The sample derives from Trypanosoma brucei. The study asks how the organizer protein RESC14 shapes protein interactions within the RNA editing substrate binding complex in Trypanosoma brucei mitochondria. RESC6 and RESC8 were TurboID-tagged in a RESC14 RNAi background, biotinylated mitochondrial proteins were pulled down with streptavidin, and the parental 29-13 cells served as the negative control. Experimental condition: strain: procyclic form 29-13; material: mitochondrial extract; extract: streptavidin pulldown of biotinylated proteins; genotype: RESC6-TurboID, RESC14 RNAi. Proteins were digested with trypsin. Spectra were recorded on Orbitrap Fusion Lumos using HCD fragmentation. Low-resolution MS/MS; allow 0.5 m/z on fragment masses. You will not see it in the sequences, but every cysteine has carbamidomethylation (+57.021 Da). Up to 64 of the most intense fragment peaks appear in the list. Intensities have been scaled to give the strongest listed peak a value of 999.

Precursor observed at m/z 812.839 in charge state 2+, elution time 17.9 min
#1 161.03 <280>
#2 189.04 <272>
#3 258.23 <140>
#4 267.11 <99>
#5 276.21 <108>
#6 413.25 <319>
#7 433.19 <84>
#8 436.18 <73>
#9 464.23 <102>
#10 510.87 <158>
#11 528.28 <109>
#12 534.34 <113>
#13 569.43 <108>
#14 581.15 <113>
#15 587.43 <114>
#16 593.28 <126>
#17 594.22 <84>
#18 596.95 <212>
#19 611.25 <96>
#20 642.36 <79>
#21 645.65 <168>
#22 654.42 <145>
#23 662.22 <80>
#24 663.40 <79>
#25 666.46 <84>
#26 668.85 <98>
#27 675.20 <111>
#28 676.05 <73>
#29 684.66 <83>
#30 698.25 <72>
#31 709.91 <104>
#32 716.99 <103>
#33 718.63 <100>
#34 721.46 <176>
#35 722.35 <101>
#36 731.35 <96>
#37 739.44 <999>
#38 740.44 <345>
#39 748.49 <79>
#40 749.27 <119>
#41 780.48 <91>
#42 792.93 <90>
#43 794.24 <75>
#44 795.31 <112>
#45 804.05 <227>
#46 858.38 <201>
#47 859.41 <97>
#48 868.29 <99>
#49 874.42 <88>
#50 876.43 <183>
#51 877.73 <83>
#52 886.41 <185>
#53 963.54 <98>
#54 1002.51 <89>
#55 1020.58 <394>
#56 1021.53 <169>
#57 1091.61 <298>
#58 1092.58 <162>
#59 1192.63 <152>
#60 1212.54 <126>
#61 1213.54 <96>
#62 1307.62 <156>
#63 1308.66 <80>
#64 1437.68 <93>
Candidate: GMEDTAGSHPNDHEK - very high
Mods: none | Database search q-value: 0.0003 | Species: Trypanosoma brucei | Measured neutral mass: 1623.663 Da | Order not shown by the fragments: G1-M2, E14-K15
Fragment assignments:
m/z 189.04: b2
m/z 258.23: y2-H2O
m/z 276.21: y2
m/z 413.25: y3
m/z 433.19: b4
m/z 510.87: y9^2
m/z 528.28: y4
m/z 534.34: b5
m/z 596.95: y11^2
m/z 642.36: y5
m/z 654.42: y12^2
m/z 662.22: b7
m/z 731.35: b8-H2O
m/z 739.44: y6
m/z 740.44: y6+i
m/z 749.27: b8
m/z 804.05: prec-H2O^2
m/z 858.38: a9 or y7-H2O
m/z 876.43: y7
m/z 886.41: b9
m/z 963.54: y8
m/z 1002.51: y9-H2O
m/z 1020.58: y9
m/z 1021.53: y9+i
m/z 1091.61: y10
m/z 1092.58: y10+i
m/z 1192.63: y11
m/z 1212.54: b12
m/z 1213.54: b12+i
m/z 1307.62: y12
m/z 1308.66: y12+i